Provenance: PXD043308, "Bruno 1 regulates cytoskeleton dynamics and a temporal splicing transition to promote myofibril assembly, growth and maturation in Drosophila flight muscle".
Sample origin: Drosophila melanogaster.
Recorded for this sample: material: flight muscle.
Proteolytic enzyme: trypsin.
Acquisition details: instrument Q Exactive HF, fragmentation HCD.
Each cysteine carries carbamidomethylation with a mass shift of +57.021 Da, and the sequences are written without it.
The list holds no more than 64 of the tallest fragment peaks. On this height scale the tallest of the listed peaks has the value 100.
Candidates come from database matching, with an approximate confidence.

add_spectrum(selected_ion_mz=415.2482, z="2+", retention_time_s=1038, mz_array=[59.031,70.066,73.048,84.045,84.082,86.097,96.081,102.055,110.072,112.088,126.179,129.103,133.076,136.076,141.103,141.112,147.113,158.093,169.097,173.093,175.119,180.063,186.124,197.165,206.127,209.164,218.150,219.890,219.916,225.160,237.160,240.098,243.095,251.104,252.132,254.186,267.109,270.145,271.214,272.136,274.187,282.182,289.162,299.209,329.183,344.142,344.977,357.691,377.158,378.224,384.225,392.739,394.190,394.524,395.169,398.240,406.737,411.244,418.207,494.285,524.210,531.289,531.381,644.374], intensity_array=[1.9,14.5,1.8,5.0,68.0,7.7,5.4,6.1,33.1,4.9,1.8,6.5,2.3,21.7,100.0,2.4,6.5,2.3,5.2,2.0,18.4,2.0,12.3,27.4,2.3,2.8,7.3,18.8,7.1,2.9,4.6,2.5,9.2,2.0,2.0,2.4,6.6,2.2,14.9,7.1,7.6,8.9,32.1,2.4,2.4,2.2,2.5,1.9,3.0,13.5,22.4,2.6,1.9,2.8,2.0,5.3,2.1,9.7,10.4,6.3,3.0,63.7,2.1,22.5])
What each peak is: 175.119 (y1 +R), 418.207 (y3 +DQ), 531.289 (y4 +L), 299.209 (b3 +KAV), 158.093 (y1-NH3), 282.182 (b3-NH3), 271.214 (a3), 406.737 (prec-NH3^2), 84.045 (Imm-Q-NH3), 84.082 (Imm-K-NH3), 86.097 (Imm-L/I), 112.088 (Imm-R-NH3)
Match: KAVLDQR, very low
Measured neutral mass: 828.482 Da